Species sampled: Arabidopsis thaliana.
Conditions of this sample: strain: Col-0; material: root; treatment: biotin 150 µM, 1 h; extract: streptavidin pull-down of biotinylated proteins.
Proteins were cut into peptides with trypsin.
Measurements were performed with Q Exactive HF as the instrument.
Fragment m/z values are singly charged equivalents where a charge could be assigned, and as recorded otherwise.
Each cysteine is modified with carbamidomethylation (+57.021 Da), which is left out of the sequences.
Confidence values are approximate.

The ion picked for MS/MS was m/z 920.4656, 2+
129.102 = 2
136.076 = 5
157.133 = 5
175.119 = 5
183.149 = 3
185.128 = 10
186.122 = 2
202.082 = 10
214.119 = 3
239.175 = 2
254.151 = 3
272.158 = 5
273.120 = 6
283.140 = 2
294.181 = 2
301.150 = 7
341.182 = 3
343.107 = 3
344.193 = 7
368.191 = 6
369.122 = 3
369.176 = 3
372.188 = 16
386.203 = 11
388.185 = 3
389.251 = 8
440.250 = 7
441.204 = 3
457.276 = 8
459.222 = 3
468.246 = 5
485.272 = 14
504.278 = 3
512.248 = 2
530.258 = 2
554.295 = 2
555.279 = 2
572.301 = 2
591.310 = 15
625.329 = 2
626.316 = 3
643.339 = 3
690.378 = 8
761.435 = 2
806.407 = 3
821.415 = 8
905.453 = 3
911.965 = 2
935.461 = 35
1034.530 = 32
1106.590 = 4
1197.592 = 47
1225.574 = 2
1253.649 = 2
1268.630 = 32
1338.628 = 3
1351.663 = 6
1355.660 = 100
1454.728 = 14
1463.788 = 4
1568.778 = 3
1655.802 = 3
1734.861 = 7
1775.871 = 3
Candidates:
1. IASNVSAYVNMVSDTLR	0.99
Modifications: none
Chemical formula: C78H130N22O27S
Monoisotopic mass: 1838.9196 Da
Bond coverage: 14 of 16
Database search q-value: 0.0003
Peak assignments: imm. Y (136.076); a2 (157.133); y1 (175.119); b2 (185.128); int NV-CO (186.122); int SN (202.082); int NV (214.119); b3-H2O (254.151); b3 (272.158); int ASN (273.120); int SNV-H2O (283.140); int SNV (301.150); b4-H2O (368.191); b4-NH3 (369.176); int ASNV (372.188); b4 (386.203); int SNVS (388.185); y3 (389.251); a5 (457.276); b5-NH3 (468.246); b5 (485.272); y4 (504.278); b6-H2O (554.295); b6-NH3 (555.279); b6 (572.301); y5 (591.310); b7-H2O (625.329); b7-NH3 (626.316); b7 (643.339); y6 (690.378); b8 (806.407); y7 (821.415); y8 (935.461); y9 (1034.530); y10 (1197.592); y11 (1268.630); y12-NH3 (1338.628); y12 (1355.660); y13 (1454.728); y14 (1568.778); y15 (1655.802)